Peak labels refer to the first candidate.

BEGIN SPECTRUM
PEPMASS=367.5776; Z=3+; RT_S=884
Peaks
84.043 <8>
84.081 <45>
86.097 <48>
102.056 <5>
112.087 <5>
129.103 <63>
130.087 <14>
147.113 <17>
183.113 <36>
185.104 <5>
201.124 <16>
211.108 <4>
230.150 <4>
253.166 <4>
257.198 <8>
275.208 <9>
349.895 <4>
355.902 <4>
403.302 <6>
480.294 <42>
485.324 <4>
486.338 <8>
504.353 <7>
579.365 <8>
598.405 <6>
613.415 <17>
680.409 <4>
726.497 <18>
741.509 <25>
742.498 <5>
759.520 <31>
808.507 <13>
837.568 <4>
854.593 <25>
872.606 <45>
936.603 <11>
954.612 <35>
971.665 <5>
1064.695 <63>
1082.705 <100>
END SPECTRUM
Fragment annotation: 147.113 is y1 +K, 275.208 is y2 +K, 403.302 is y3 +K, 504.353 is y4 +T, 759.520 is y6 +RV, 872.606 is y7 +I, 971.665 is y8 +V, 486.338 is y8++, 954.612 is b8, 129.103 is y1-H2O, 130.087 is y1-NH3, 257.198 is y2-H2O, 741.509 is y6-H2O, 742.498 is y6-NH3, 854.593 is y7-H2O, 211.108 is b2-H2O, 480.294 is b4-H2O, 579.365 is b5-H2O, 680.409 is b6-H2O, 808.507 is b7-H2O, 936.603 is b8-H2O, 102.056 is a1, 201.124 is a2, 230.150 is TK internal, 485.324 is RVTK internal, 84.043 is immonium E-H2O, 84.081 is immonium K-NH3, 86.097 is immonium L/I, 112.087 is immonium R-NH3
Candidate peptides:
1) EVIRVTKKK - very strong, 99%
Mods: none; Molecular formula: C49H93N15O13; Mass error: +2.9 ppm; Share of listed intensity explained: 67%; From protein: Pleckstrin homology domain-containing family M member 2 (PLEKHM2, Q8IWE5); Position in protein: 311-319; Taxon: Homo sapiens; Neutral mass: 1099.711 Da

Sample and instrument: In terms of species, the sample is from Homo sapiens. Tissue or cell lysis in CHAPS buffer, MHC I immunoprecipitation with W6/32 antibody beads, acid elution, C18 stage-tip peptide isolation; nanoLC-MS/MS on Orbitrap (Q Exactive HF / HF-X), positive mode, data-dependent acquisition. Which protease was used? None; the peptides were measured undigested.